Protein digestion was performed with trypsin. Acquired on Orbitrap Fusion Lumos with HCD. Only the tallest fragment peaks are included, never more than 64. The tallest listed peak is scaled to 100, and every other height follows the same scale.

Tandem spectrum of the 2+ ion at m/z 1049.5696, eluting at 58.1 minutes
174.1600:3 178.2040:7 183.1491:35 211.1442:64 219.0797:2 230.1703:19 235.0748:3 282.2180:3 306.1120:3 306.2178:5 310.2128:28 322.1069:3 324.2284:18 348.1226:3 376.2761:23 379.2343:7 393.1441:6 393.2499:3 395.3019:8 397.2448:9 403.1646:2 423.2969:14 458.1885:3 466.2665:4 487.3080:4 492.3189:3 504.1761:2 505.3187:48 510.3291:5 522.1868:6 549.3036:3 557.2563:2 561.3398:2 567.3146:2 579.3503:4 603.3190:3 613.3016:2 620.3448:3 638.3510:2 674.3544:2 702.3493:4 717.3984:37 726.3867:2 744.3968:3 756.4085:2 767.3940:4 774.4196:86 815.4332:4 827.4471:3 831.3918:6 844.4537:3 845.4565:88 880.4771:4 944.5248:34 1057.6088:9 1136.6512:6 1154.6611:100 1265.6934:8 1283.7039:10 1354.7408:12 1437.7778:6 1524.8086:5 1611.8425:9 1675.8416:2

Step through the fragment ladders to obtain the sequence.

Neutral mass 2097.125 Da (precursor m/z 1049.5696, 2+).

From a start of water plus a proton (19.018), the y ions read from the C-terminal end:
y1 376.2761: +357.2583 = K(+229.16)
y2 505.3187: +129.0426 = E
y3 620.3448: +115.0261 = D
y4 717.3984: +97.0536 = P
y5 774.4196: +57.0212 = G
y6 845.4565: +71.0369 = A
y7 944.5248: +99.0683 = V
y8 1057.6088: +113.0840 = L/I
y9 1154.6611: +97.0523 = P
y10 1283.7039: +129.0428 = E
y11 1354.7408: +71.0369 = A
y? 1675.8416: +321.1008 = a stretch that the mass alone does not identify
Last y -> MH+ (whole peptide): 422.29 = a stretch that the mass alone does not identify

b ladder, starting at 1.007 for a proton, read from the N-terminus:
b2 211.1442: +210.1369 = possibly L/I + P (order not shown)
b3 324.2284: +113.0842 = L/I
b4 423.2969: +99.0685 = V
b5 510.3291: +87.0322 = S
b7 744.3968: +234.0677 = possibly M(+15.99) + S (order not shown)
b8 815.4332: +71.0364 = A

Combined: (210.1369 Da)LVS(234.0677 Da)AEPLVAGPDEK[+229.1629]. These steps give only the mass of each gap. L is written for L/I.

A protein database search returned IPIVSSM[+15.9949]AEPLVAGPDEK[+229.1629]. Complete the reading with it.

IP accounts for the 210.1369 gap (calc. 210.137).
SM[+15.9949] accounts for the 234.0677 gap (calc. 234.067).
Total: 2097.123 Da calculated, 2097.125 Da from the precursor.

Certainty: 0.99
Ions assigned:
mz,ion
1154.66,y9+
845.46,y6+
774.42,y5+
211.14,b2+
505.32,y2+
717.40,y4+
183.15,a2+
944.52,y7+
310.21,int. PIV
376.28,y1+
230.17,whole tag
324.23,b3+
423.30,b4+
1354.74,y11+
1283.70,y10+
1611.84,y14-CH4SO+
397.24,int. PIVS
1057.61,y8+
395.30,a4+
1265.69,y10-H2O+
1136.65,y9-H2O+
393.14,int. SSM[+15.9949]A
1437.78,y12-CH4SO+
1524.81,y13-CH4SO+
510.33,b5+
306.22,b3-H2O+
579.35,b6-H2O+
487.31,y2-H2O+
815.43,b8+
880.48,b9-CH4SO+
620.34,y3+
235.07,int. SM[+15.9949]
348.12,int. M[+15.9949]AE
492.32,b5-H2O+
306.11,int. SM[+15.9949]A
603.32,y3-NH3+
827.45,y6-H2O+
322.11,int. SSM[+15.9949]
744.40,b7+
219.08,int. M[+15.9949]A
726.39,b7-H2O+
1675.84,y14+
756.41,y5-H2O+